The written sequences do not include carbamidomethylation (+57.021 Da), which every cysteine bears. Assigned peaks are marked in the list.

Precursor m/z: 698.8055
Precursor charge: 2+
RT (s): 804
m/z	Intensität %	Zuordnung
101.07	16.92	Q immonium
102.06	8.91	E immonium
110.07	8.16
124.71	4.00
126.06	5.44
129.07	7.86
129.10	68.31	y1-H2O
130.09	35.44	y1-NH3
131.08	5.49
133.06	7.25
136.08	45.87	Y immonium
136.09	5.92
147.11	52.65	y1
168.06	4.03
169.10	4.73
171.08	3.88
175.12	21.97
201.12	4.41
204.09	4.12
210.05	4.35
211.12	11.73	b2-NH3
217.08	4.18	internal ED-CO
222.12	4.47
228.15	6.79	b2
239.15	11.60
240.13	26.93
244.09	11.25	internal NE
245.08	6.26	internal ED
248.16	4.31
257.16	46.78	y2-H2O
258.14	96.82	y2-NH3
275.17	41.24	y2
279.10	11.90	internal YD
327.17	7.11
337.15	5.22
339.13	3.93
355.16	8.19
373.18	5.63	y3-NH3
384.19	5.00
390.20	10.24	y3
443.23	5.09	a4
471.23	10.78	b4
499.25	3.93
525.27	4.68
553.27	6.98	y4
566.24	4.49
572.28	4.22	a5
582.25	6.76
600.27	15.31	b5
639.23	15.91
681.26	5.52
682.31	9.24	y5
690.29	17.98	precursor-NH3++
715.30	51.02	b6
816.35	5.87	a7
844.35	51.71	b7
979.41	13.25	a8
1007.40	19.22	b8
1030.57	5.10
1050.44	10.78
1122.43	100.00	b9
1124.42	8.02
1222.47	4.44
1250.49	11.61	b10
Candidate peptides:
1. ARNEEDEYDQK [99%]
Modified residues: none
Theoretical neutral mass: 1395.5903 Da
Intensity explained: 77%
Backbone bonds with an ion: 8 of 10
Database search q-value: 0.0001
Order taken from the database: A1-R2, N3-E4

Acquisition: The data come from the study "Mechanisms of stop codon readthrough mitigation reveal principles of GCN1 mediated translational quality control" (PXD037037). The study covers Caenorhabditis elegans and Homo sapiens. Proteins were cut into peptides with trypsin. Instrument: Q Exactive HF, HCD.